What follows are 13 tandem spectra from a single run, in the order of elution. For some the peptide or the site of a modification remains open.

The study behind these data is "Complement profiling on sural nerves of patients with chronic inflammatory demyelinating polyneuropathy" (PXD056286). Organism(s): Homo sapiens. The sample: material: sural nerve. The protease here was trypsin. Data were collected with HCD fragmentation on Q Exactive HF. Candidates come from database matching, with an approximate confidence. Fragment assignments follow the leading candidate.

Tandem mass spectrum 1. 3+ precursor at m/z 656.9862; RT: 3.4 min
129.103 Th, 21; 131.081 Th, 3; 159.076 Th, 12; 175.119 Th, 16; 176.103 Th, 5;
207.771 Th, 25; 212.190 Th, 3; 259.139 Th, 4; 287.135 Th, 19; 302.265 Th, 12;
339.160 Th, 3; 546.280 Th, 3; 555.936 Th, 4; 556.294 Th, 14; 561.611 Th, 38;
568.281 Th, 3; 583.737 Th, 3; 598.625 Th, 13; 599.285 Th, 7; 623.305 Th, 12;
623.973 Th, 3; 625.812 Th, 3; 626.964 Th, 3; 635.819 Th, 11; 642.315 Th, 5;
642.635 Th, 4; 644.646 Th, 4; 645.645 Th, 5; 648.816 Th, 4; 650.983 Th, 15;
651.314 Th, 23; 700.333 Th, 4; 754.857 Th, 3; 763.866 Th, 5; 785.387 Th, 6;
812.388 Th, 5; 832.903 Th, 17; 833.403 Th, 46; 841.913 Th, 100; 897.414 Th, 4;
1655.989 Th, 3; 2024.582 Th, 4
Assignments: y1 +R at 175.12, y12(2+) at 635.82, y13(2+) +E at 700.33, y15(2+) +GL at 785.39, y16(2+) +P(+15.99) at 841.91, y16(3+) at 561.61, y18(3+) +GQ at 623.31, b2 +TG at 159.08, b3 +Q at 287.14, b17(2+) at 833.40, y16-H2O(2+) at 832.90, a2 at 131.08, a3 at 259.14, parent-H2O(3+) at 650.98, parent-NH3(3+) at 651.31, internal-PP(+15.99)GSRG at 568.28
Sequence: TGQP(+15.99)GLEGERGPP(+15.99)GSRGER [0.35]

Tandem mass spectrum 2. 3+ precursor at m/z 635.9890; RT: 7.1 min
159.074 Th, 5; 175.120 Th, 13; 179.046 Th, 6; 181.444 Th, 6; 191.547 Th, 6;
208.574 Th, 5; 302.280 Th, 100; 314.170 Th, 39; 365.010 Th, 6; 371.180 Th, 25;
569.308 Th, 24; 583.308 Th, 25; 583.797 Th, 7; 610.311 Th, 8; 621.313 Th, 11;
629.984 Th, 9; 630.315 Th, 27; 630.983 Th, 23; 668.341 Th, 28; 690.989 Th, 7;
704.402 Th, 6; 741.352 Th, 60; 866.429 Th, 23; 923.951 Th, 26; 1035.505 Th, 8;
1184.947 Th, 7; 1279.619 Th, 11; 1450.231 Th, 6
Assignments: y1 +R at 175.12, y7 at 741.35, y7(2+) at 371.18, y12(2+) at 583.80, y13 +P(+15.99) at 1279.62, b6(2+) at 314.17, b12(2+) at 583.31, b14(2+) +P(+15.99)G at 668.34, b18(2+) at 866.43, b6-NH3 at 610.31, b11-NH3 at 1035.51, parent-H2O(3+) at 629.98, parent-NH3(3+) at 630.32
Sequence: RGARGEP(+15.99)GPTGLP(+15.99)GPP(+15.99)GER [0.35]

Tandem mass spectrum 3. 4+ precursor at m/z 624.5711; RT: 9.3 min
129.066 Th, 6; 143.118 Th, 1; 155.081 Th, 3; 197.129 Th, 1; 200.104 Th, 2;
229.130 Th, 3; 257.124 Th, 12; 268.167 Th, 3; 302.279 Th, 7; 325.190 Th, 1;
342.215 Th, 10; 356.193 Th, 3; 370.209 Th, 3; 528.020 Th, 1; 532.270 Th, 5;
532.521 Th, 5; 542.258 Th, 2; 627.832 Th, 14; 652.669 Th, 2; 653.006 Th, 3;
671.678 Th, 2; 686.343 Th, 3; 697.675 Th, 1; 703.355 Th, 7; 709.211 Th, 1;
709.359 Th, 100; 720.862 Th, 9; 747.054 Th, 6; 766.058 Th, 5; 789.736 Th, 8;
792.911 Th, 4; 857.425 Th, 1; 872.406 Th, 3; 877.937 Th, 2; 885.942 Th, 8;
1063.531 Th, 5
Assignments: none made
Sequence: unknown

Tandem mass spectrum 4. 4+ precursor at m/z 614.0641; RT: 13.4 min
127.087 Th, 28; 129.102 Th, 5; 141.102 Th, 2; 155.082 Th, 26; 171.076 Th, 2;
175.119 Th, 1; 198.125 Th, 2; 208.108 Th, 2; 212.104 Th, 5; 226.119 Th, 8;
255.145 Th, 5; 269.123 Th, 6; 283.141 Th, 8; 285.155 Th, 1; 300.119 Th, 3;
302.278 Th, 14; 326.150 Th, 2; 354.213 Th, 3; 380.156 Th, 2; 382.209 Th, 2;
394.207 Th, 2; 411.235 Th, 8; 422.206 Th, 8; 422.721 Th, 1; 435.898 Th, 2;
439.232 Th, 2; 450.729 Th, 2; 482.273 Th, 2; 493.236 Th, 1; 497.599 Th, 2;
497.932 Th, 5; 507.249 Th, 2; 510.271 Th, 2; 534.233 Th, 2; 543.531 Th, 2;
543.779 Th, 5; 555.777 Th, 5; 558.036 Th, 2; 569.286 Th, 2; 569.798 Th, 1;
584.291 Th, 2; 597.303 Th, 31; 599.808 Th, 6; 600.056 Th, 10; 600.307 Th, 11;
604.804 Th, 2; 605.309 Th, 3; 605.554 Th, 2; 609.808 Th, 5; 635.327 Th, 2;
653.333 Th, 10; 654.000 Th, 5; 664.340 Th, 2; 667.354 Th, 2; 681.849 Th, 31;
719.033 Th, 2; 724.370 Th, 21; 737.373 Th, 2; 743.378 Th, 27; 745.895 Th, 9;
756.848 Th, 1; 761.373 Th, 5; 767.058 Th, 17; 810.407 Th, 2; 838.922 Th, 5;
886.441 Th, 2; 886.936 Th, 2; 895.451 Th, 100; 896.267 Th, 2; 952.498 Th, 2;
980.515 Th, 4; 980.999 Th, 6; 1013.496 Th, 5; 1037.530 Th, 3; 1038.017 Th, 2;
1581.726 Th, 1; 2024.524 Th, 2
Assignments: y1 +R at 175.12, y7 at 667.35, y12(2+) at 569.29, y13(2+) +A at 604.80, y14(2+) +P at 653.33, y14(3+) at 435.90, y15(2+) +G at 681.85, y16(2+) +K at 745.90, y16(3+) at 497.60, y17(2+) +E at 810.41, y18(2+) +G at 838.92, y19(2+) +P(+15.99) at 895.45, y19(3+) at 597.30, y21(2+) +GI at 980.52, y21(3+) at 654.00, y22(2+) +N at 1037.53, y23(3+) +P at 724.37, y24(3+) +G at 743.38, y25(3+) +A at 767.06, y26(4+) +P at 599.81, b2 +GP at 155.08, b3 +A at 226.12, b4 +G at 283.14, b8 at 664.34, y2-NH3 at 255.15, y16-NH3(2+) at 737.37, y19-H2O(2+) at 886.44, y19-NH3(2+) at 886.94, b3-H2O at 208.11, b7-NH3 at 534.23, a2 at 127.09, a3 at 198.13, parent-NH3(4+) at 609.81, internal-P(+15.99)G at 171.08, internal-PN at 212.10, internal-GPN at 269.12, internal-NGI at 285.16, internal-P(+15.99)GE at 300.12, internal-KGPA at 354.21, internal-PNGI at 382.21, y26(4+)+i at 600.06, y26(4+)+2i at 600.31, y13(2+)+i at 605.31
Sequence: GPAGPNGIP(+15.99)GEKGPAGERGAP(+15.99)GPAGPR [0.70]

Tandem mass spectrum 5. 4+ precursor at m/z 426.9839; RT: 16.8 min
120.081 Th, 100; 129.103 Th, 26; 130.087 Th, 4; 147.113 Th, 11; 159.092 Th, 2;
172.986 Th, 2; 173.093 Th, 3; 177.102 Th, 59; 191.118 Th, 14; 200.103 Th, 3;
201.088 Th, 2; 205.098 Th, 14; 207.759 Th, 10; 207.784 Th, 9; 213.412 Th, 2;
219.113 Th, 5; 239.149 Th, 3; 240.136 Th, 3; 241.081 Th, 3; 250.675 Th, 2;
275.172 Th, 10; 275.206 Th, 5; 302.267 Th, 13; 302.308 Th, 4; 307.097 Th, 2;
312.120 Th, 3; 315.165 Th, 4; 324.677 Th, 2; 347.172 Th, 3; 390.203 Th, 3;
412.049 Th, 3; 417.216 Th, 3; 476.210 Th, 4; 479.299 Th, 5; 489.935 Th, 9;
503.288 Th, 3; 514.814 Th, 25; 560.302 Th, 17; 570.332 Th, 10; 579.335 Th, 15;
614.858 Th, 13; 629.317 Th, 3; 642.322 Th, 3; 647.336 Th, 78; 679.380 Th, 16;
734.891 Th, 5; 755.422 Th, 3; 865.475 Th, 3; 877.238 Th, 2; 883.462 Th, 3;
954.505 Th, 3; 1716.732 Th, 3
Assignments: y1 +K at 147.11, y2 +K at 275.21, y8(2+) at 479.30, y9(2+) +A at 514.81, y10(2+) +E at 579.34, y11(2+) +A at 614.86, y12(2+) +E at 679.38, b2 +FA at 219.11, b3 +Q at 347.17, b4 +E at 476.21, y1-H2O at 129.10, y1-NH3 at 130.09, y10-H2O(2+) at 570.33, y13-NH3(2+) at 734.89, b12-H2O(2+) at 642.32, a2 at 191.12, internal-EA-CO at 173.09, internal-AQ at 200.10, internal-EA at 201.09, F immonium at 120.08
Sequence: FAQEAEAARVDLQKK selected as M+1 [0.99]
Cleavages seen: 8 of 14
Order not fixed by the main ion series: F1-A2, A8-Q13

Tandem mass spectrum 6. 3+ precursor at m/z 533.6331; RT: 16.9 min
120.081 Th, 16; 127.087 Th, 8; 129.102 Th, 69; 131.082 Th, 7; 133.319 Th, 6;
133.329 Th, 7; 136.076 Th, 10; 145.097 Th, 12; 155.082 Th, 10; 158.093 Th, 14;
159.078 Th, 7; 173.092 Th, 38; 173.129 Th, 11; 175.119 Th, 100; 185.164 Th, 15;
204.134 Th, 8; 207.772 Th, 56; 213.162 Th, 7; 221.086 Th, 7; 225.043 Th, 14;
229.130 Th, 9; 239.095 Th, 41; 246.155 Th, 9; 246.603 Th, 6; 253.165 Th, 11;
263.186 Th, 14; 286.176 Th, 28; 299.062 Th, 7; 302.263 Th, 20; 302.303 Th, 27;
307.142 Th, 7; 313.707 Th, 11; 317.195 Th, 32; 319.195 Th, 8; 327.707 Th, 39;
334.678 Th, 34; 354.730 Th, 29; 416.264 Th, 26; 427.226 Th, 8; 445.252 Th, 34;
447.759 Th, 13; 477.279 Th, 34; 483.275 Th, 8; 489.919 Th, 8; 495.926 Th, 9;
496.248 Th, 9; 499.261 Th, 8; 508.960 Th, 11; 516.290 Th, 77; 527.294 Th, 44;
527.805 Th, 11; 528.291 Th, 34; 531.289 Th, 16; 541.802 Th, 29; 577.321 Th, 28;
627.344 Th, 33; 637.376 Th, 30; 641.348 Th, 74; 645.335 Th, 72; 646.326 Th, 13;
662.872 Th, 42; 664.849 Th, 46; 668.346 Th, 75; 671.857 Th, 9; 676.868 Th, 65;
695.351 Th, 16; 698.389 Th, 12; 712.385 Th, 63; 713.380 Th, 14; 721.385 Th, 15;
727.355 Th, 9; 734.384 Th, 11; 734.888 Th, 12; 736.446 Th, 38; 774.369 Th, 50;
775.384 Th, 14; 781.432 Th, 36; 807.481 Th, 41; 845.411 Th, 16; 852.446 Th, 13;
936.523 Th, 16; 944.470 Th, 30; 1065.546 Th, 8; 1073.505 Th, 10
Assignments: y1 +R at 175.12, y2 +A at 246.16, y3 +A at 317.20, y4 +Q at 445.25, y5 +A at 516.29, y6 +E at 645.34, y7 +E at 774.37, y8 +A at 845.41, y9 +V at 944.47, y12(2+) +VRE at 664.85, b4(2+) at 263.19, b5(2+) +E at 327.71, b8(2+) +VAE at 477.28, b9(2+) +E at 541.80, b10(2+) +A at 577.32, b11(2+) +Q at 641.35, b12(2+) +A at 676.87, b13(2+) +A at 712.39, y1-NH3 at 158.09, y2-NH3 at 229.13, y5-NH3 at 499.26, y13-NH3(2+) at 734.38, b2-NH3 at 253.17, b2-NH3(2+) at 127.09, b5-NH3 at 637.38, b5-NH3(2+) at 319.20, b6-NH3 at 736.45, b7-NH3 at 807.48, b8-NH3 at 936.52, b12-NH3(2+) at 668.35, parent-H2O(3+) at 527.29, y13-NH3(2+)+i at 734.89
Sequence: LRVREVAEEAQAAR selected as M+1 [0.99]
Cleavages seen: 11 of 13
Order not fixed by the main ion series: L1-R2, V3-R4

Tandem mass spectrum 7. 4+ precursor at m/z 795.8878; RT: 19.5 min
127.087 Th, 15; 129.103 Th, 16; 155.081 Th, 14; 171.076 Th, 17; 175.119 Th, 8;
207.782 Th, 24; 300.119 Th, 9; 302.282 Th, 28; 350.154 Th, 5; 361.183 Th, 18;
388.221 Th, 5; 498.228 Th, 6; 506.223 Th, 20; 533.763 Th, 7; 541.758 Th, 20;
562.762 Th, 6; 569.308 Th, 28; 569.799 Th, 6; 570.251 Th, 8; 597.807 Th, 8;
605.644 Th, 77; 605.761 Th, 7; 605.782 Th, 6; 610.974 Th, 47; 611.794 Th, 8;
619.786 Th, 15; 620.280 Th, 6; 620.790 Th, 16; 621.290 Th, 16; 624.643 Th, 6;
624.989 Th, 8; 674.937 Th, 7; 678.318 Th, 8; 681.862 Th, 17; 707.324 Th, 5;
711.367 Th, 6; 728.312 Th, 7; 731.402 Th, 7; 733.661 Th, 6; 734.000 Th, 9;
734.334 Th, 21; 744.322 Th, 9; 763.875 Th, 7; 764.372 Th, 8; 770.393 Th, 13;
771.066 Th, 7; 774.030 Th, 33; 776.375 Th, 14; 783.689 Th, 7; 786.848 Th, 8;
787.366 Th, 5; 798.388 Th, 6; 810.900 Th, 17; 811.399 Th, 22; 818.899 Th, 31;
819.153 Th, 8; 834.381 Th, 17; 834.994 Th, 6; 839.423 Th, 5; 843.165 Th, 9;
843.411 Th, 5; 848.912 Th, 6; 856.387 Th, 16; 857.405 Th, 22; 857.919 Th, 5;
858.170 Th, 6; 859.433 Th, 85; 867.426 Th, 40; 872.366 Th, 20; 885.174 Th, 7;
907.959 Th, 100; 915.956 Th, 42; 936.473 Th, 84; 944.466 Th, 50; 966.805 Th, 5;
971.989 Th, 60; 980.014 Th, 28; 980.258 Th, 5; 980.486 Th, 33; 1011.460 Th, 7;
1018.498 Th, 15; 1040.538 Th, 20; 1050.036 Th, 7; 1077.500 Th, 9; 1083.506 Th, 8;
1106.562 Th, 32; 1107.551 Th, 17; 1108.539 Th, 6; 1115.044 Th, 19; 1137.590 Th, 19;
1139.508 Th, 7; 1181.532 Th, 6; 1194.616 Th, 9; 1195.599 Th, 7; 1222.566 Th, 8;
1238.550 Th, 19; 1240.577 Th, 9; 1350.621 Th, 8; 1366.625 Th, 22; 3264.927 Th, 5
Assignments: y1 +R at 175.12, y3 +GE at 361.18, y10 at 1040.54, y11 +P at 1137.59, y11(2+) at 569.31, y12 +G at 1194.62, y12(2+) at 597.81, y14(2+) +PA at 681.86, y18(2+) at 810.90, y19(2+) +P at 859.43, y20(2+) +P at 907.96, y20(3+) at 605.64, y21(2+) +G at 936.47, y21(3+) at 624.64, y22(2+) +A at 971.99, y24(2+) +GV at 1050.04, y25(2+) +P(+15.99) at 1106.56, y33(3+) at 980.49, y34(4+) +P(+15.99) at 763.88, b10 at 856.39, b13 +P(+15.99)P(+15.99)G at 1139.51, b13(2+) at 570.25, b14 +V at 1238.55, b14(2+) at 619.79, b16 +AG at 1366.63, internal-GP-CO at 127.09, internal-GP at 155.08, internal-P(+15.99)G at 171.08, internal-P(+15.99)GE at 300.12, y18(2+)+i at 811.40
Sequence: GAP(+15.99)GEKGEGGP(+15.99)P(+15.99)GVAGPPGGSGPAGPP(+15.99)GPQGVKGER [0.30]

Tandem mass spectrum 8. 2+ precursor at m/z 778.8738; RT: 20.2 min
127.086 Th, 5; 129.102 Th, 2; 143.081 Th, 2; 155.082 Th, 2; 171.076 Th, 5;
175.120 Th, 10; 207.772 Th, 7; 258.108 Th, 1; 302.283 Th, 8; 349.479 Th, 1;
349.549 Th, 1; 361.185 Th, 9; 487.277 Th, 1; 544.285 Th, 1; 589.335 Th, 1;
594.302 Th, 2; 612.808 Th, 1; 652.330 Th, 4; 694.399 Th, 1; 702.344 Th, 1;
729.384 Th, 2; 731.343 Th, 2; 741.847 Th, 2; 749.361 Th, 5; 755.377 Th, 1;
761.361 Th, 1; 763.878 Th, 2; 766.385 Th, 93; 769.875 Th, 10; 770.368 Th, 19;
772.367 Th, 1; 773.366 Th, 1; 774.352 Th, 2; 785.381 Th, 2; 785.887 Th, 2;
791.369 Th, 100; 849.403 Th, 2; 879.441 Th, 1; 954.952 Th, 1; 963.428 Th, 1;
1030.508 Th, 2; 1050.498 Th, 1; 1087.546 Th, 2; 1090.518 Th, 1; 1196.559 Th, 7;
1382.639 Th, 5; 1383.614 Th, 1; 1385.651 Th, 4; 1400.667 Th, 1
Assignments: y1 +R at 175.12, y3 +GE at 361.19, y7 at 791.37, y9 +GD at 963.43, b2 +GP at 155.08, b8 at 766.39, b12 at 1196.56, b14 +GE at 1382.64, y7-H2O at 773.37, y7-NH3 at 774.35, y13-NH3 at 1385.65, y14-NH3(2+) at 741.85, b8-NH3 at 749.36, b11-NH3 at 1050.50, a2 at 127.09, parent-H2O(2+) at 769.88, parent-NH3(2+) at 770.37, internal-P(+15.99)G-CO at 143.08, internal-P(+15.99)G at 171.08
Sequence: GPP(+15.99)GLRGDPGFEGER [0.40]

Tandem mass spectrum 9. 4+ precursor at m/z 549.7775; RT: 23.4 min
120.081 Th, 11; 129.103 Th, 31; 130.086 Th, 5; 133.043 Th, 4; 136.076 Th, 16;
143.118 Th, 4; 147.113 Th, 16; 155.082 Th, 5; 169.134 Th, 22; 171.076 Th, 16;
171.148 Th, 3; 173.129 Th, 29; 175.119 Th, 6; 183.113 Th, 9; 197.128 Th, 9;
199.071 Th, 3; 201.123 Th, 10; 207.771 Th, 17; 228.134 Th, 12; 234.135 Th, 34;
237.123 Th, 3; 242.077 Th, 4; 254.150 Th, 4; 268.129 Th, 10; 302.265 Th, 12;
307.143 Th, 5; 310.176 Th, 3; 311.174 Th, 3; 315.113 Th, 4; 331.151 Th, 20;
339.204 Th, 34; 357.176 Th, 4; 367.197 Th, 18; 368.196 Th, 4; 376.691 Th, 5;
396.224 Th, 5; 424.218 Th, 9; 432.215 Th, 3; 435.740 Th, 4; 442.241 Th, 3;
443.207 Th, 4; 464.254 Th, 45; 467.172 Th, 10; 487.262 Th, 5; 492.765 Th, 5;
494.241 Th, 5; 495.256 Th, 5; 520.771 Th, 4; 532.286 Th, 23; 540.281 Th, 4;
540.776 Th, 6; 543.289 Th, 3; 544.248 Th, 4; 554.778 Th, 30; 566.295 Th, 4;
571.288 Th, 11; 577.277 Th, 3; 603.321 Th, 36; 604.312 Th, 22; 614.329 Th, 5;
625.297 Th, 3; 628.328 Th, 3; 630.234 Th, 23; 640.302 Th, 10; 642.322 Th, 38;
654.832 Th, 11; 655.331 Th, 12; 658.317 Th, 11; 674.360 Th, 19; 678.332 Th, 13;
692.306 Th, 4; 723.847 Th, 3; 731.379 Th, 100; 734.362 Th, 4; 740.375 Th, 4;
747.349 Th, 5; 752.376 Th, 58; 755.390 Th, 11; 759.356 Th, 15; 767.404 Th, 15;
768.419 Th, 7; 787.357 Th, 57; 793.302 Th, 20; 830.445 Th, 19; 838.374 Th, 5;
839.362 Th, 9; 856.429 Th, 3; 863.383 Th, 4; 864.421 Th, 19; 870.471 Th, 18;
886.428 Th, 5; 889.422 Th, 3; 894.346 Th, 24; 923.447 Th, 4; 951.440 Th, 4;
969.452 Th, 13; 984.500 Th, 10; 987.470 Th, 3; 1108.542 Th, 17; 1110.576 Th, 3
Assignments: y1 +K at 147.11, y2 +Y at 310.18, y5 +GC(+57.02)K at 655.33, y6 +P at 752.38, y6(2+) at 376.69, y10 at 1108.54, y10(2+) at 554.78, y11(2+) +V at 604.31, y12(2+) +T at 654.83, b4 at 442.24, b5 +E at 571.29, b6 +S at 658.32, b7 +E at 787.36, b8 +V at 886.43, b9 +T at 987.47, b9(2+) at 494.24, y1-H2O at 129.10, y1-NH3 at 130.09, b2-NH3(2+) at 120.08, b6-H2O at 640.30, a5 at 543.29, internal-GGL at 228.13, internal-PGC(+57.02) at 315.11, internal-GGLE at 357.18, internal-PGC(+57.02)K at 443.21, C(cam) immonium at 133.04, Y immonium at 136.08
Sequence: VRGEESEVTVGGLEPGC(+57.02)KYK selected as M+2 [0.99]
Cleavages seen: 11 of 19
Order not fixed by the main ion series: V1-E4, G11-E14, G16-K18

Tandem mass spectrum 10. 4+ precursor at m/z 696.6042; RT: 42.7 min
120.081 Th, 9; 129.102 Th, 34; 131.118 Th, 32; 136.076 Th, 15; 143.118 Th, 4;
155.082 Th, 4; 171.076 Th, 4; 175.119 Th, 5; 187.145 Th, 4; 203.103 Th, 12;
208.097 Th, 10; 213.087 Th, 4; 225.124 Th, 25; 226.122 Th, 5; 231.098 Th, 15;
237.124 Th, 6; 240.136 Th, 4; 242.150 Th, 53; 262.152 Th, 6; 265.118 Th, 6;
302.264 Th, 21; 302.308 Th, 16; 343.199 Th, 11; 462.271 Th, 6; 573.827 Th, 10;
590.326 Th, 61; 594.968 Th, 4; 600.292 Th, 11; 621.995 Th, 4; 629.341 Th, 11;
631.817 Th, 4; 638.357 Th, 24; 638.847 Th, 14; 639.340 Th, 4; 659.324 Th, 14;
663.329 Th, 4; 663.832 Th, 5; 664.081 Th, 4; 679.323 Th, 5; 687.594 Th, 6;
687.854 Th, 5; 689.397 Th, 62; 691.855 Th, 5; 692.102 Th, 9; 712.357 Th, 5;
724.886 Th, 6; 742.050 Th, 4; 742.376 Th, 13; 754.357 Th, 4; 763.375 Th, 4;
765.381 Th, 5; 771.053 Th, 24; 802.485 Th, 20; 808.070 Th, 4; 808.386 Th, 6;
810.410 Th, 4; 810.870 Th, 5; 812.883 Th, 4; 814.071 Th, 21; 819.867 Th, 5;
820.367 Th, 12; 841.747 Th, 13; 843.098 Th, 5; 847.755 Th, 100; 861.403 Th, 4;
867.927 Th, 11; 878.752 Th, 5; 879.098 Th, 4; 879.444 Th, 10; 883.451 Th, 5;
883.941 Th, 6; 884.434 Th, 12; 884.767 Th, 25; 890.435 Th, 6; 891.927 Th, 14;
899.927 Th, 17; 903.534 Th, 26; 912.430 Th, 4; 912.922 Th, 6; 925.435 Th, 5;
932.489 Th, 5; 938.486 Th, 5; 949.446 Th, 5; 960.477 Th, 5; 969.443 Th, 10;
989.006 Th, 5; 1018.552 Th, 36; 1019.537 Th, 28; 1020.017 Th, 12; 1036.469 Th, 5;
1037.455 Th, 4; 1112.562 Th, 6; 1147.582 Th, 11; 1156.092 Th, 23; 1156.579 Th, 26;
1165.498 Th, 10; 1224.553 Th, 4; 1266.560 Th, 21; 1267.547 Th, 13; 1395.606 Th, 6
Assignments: y1 +R at 175.12, y2 +S at 262.15, y5 +SQL at 590.33, y6 +V at 689.40, y7 +L at 802.49, y8 +T at 903.53, y9 +D at 1018.55, y10(2+) +K at 573.83, y11(2+) +E at 638.36, y17(2+) at 1019.54, y19(2+) +GE at 1112.56, y19(3+) at 742.05, y20(2+) +S at 1156.09, y20(3+) at 771.05, y21(3+) +E at 814.07, y22(3+) +T at 847.76, y23(3+) +Q at 890.44, b2 +LQ at 242.15, b3 +T at 343.20, b13(2+) at 754.36, y11-H2O(2+) at 629.34, y20-NH3(2+) at 1147.58, b2-NH3 at 225.12, parent-H2O(4+) at 691.86, parent-NH3(4+) at 692.10, internal-TE-CO at 203.10, internal-TE-H2O at 213.09, internal-TE at 231.10, Y immonium at 136.08
Sequence: LQTESGEYSRQLDEKDTLVSQLSR selected as M+1 [0.99]
Cleavages seen: 15 of 23
Order not fixed by the main ion series: G6-E7, Y8-D13, S20-L22

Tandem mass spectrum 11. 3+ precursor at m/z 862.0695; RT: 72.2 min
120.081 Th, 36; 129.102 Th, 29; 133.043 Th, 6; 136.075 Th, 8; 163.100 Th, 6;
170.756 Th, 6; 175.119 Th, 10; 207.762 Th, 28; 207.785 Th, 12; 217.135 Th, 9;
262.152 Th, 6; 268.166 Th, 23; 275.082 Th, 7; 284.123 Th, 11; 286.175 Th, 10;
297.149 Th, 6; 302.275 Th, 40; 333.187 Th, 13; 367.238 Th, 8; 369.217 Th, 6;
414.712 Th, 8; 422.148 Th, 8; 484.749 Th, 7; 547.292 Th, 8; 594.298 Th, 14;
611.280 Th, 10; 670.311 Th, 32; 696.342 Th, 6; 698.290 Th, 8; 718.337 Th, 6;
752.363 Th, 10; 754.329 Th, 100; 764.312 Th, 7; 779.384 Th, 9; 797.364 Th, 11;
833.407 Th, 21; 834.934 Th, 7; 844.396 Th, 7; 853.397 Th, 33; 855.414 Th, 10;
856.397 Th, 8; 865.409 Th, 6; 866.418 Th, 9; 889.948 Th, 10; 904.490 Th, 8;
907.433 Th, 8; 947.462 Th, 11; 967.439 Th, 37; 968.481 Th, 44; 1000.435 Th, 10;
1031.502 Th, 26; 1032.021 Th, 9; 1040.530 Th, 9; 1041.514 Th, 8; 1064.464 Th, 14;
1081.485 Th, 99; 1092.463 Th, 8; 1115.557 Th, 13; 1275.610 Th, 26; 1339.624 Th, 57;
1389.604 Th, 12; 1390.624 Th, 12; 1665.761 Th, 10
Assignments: y1 +R at 175.12, y2 +S at 262.15, y3 +A at 333.19, y5 +NF at 594.30, y6 +C(+57.02) at 754.33, y7 +V at 853.40, y8 +N at 967.44, y9 +N at 1081.49, b5 at 611.28, b7 +PF at 855.41, b8 +L at 968.48, b8(2+) at 484.75, b9 +F at 1115.56, y9-NH3 at 1064.46, y14-NH3(2+) at 856.40, b8-CH4SO at 904.49, internal-C(+57.02)N at 275.08, internal-FC(+57.02)N at 422.15, F immonium at 120.08, C(cam) immonium at 133.04
Sequence: KFSTM(+15.99)PFLFC(+57.02)NINNVC(+57.02)NFASR selected as M+1 [0.70] or KFSTM(+15.99)PFLFC(+57.02)N(+0.98)INNVC(+57.02)NFASR [0.15]
The extra dalton could be deamidation or an isotope peak.

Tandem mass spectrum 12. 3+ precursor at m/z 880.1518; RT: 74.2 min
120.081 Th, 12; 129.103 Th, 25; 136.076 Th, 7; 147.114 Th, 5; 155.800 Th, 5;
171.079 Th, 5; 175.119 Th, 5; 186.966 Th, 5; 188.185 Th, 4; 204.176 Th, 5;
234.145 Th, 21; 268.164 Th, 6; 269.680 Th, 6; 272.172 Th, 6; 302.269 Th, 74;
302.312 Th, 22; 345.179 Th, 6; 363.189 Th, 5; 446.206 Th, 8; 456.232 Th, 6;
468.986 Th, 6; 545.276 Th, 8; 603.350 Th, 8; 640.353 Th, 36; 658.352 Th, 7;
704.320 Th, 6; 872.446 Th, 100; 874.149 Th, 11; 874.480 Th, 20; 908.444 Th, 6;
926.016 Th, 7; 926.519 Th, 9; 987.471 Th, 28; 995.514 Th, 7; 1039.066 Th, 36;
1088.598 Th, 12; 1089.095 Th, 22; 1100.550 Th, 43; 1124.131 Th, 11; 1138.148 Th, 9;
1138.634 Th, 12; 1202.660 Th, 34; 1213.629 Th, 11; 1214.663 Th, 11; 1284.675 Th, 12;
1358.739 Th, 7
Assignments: y1 +K at 147.11, y2 +S at 234.15, y3 +E at 363.19, y12(2+) at 640.35, b12 at 1358.74, b17(2+) at 926.02, b19(2+) +PE at 1039.07, b20(2+) +V at 1088.60, b21(2+) +V at 1138.15, b22(2+) +E at 1202.66, y1-H2O at 129.10, y3-H2O at 345.18, parent-NH3(3+) at 874.15, F immonium at 120.08, parent-NH3(3+)+i at 874.48, b17(2+)+i at 926.52, b20(2+)+i at 1089.10
Sequence: LRMPTFGLSLLEPRPAAPEVVESK selected as M+1 [0.90]
Cleavages seen: 7 of 23
Order not fixed by the main ion series: L1-E12, P13-A17, P18-E19

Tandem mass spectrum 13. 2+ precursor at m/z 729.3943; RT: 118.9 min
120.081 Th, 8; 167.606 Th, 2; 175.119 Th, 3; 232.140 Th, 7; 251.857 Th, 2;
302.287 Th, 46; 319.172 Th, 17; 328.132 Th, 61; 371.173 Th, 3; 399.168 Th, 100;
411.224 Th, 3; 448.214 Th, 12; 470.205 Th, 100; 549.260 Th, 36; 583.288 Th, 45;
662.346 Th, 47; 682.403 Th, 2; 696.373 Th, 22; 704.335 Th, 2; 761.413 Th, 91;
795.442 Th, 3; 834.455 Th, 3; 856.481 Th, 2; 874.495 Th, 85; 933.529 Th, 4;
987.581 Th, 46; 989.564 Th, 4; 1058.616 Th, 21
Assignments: none made
Sequence: unknown